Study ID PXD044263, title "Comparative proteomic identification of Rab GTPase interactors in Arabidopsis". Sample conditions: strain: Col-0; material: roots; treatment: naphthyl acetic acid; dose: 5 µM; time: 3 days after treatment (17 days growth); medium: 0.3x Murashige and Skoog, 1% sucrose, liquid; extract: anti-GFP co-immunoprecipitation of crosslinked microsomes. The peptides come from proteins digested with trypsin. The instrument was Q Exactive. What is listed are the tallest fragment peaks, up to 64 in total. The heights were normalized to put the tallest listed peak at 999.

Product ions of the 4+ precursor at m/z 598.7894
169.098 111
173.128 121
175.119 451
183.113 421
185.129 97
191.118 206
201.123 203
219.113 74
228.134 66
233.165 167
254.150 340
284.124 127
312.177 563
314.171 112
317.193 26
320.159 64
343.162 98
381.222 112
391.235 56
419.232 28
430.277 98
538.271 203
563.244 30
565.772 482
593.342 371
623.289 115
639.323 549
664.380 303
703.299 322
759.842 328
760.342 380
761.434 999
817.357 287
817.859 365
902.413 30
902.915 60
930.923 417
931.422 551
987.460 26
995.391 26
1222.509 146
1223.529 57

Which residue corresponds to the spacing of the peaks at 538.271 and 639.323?
The spacing of 101.052 matches threonine (T), whose residue mass is 101.048.

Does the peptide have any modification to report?
Yes. Reportable: carbamidomethylation on C11.

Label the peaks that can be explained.
y1 +R 175.119
y2 +H 312.177
y4 +PE 538.271
y5 +T 639.323
y9^2 565.772
y10^2 +D 623.289
y11^2 +C[+57.0215] 703.299
y12^2 +L 759.842
y13^2 +D 817.357
y15^2 +GL 902.413
y16^2 +G 930.923
y17^2 +I 987.460
b2 +VT 201.123
b4 +AF 419.232
b2-H2O 183.113
b3-H2O 254.150
a2 173.128
a4 391.235
AF-CO internal 191.118
AF internal 219.113
IGG internal 228.134
TAF internal 320.159
GGLD internal 343.162
y12^2 isotope 760.342
y13^2 isotope 817.859
y15^2 isotope 902.915
y16^2 isotope 931.422

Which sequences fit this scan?
1) VTAFIGGLDLC[+57.0215]DGRYDTPEHR | confident, 99%
Probable co-eluting peptide: LAEMPADSGYPAYLAAR, 3+, precursor 599.29. Ions: b2 185.129, b3 314.171, y3 317.193, y4 430.277, y5 593.342, y6 664.380, y7 761.434